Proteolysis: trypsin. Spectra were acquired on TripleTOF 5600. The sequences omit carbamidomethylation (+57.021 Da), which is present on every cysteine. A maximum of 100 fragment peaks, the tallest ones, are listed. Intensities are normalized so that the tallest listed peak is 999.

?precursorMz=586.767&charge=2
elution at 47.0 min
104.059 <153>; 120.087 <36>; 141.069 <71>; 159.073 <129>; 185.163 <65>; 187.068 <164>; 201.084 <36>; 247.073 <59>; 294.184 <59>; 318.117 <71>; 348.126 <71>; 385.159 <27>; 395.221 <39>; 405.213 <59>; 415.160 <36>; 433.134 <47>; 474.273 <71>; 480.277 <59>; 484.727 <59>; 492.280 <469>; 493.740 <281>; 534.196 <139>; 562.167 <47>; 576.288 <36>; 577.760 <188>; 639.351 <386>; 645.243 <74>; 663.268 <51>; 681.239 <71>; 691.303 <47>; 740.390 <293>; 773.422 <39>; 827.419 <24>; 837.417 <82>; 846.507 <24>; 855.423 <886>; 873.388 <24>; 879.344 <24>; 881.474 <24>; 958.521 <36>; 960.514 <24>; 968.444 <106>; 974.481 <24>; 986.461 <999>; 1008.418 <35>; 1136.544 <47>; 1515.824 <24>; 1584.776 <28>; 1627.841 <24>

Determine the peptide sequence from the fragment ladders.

A neutral mass of 1171.519 Da follows from the precursor at m/z 586.767 with charge 2+.

y ions read from the C-terminal end; the starting point is water plus a proton (19.018):
y2 294.184: +275.166 = a gap, perhaps F + K
y3 395.221: +101.037 = T
y4 492.280: +97.059 = P
y5 639.351: +147.071 = F
y6 740.390: +101.039 = T
y7 855.423: +115.033 = D
y8 986.461: +131.038 = M
Delta (MH+ - last y): 186.07 = a gap, perhaps W, or A + D, or E + G

b series, N-terminal end first, starting from the mass of a proton (1.007):
b ion 187.068: +186.061 = a gap, perhaps W, or A + D, or E + G
b ion 318.117: +131.049 = M
b ion 433.134: +115.017 = D
b ion 534.196: +101.062 = T

Partial sequence: [gap 186.061]MDTFPT[gap 275.166].

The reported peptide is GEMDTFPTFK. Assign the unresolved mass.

GE accounts for the 186.061 gap (calc. 186.064).
FK accounts for the 275.166 gap (calc. 275.163).
Calculated mass 1171.522 Da; observed 1171.519 Da.

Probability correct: 99%
Marked peaks: y8 at 986.461, y7 at 855.423, y4 at 492.280, y5 at 639.351, y6 at 740.390, y8++ at 493.740, p-H2O++ at 577.760, b2 at 187.068, b5 at 534.196, y8-H2O at 968.444, y7-H2O at 837.417, b3 at 318.117, y4-H2O at 474.273, internal MD at 247.073, y2 at 294.184, y8-H2O++ at 484.727, b4 at 433.134, y3 at 395.221, b9-H2O at 1008.418, b8 at 879.344